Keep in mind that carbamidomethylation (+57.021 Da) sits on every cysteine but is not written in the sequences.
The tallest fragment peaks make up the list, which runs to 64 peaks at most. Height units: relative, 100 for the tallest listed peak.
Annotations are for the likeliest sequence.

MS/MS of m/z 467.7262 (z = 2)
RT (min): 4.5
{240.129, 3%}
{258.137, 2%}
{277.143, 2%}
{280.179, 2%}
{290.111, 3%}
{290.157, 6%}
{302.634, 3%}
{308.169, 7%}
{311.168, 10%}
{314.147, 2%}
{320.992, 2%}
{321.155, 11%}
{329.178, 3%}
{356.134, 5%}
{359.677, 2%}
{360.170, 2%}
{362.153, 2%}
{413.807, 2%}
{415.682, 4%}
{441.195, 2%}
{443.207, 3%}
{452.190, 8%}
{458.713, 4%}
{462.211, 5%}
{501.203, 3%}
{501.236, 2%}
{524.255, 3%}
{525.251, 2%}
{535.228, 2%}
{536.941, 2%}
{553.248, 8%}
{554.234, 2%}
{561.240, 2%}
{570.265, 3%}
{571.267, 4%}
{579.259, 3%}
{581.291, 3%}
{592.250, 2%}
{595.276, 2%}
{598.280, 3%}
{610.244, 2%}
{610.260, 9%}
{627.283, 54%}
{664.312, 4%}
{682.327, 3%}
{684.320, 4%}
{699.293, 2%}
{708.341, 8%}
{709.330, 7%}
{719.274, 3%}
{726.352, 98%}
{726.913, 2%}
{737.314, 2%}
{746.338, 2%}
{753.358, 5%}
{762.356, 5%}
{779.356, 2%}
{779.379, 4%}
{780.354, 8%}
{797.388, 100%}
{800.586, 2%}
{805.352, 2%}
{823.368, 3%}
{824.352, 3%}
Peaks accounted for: b3-H2O = 290.157, b3 = 308.169, y5^2+ = 314.147, y2-NH3 = 321.155, internal AVGT = 329.178, y3-NH3 = 452.190, y4 = 570.265, b6-H2O = 579.259, y5-NH3 = 610.260, y5 = 627.283, y6-H2O = 708.341, y6-NH3 = 709.330, y6 = 726.352, y7-H2O = 779.379, y7-NH3 = 780.354, y7 = 797.388
Candidate: HAVGTMYR [near certain, 99%]
Modified residues: none
Formula: C40H63N13O11S
Precursor mass error: -12.0 ppm
Share of listed intensity explained: 69%
Cleavages seen: 4 of 7

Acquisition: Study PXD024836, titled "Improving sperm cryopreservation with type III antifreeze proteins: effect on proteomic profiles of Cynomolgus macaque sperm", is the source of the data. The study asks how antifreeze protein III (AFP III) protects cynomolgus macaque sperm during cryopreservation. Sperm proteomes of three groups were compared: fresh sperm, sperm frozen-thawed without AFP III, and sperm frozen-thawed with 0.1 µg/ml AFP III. Experimental condition: organism: Macaca fascicularis; material: sperm. For digestion, trypsin was used. Spectrometer: timsTOF Pro.